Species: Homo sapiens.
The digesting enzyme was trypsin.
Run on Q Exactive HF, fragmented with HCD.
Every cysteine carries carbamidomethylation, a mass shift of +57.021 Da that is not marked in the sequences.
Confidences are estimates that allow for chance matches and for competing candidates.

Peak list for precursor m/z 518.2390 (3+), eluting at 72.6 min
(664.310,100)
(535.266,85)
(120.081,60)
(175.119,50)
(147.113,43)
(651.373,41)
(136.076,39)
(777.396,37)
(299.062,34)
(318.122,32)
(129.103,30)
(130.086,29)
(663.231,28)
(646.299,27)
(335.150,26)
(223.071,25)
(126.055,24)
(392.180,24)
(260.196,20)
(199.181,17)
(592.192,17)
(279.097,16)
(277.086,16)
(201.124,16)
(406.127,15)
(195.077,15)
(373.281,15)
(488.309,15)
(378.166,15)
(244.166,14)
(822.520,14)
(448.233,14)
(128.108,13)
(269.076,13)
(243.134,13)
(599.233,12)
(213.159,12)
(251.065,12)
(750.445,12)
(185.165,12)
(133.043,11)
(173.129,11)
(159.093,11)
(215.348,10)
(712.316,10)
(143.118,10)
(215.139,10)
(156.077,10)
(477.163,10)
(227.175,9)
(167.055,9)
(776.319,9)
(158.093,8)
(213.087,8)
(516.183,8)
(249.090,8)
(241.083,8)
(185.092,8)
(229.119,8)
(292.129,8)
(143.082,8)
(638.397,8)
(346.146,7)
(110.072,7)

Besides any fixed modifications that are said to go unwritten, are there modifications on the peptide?
Yes. To be listed: oxidation on M1.

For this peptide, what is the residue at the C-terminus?
That is arginine (R).

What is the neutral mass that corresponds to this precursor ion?
1551.695 Da; that is (m/z − 1.00728) times 3.

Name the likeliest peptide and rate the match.
M(ox)EEADALIESLCR
Estimated probability: 0.99
Competing matches: -

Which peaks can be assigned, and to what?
[(133.04, "imm. C(cam)"), (158.09, "y1-17"), (175.12, "y1"), (213.09, "b2-64"), (249.09, "a2"), (277.09, "b2"), (318.12, "y2-17"), (335.15, "y2"), (406.13, "b3"), (448.23, "y3"), (477.16, "b4"), (535.27, "y4"), (592.19, "b5"), (599.23, "b6-64"), (646.30, "y5-18"), (663.23, "b6"), (664.31, "y5"), (712.32, "b7-64"), (776.32, "b7"), (777.40, "y6")]

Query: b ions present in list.
b2, b3, b4, b5, b6 and b7.

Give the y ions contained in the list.
y1, y2, y3, y4, y5 and y6.

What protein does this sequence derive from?
26S proteasome non-ATPase regulatory subunit 1 (PSMD1, Q99460), residues 560 to 572.

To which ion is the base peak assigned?
The ion y5 gives the peak at m/z 664.310; it corresponds to the last 5 residues (ESLCR), charge 1+.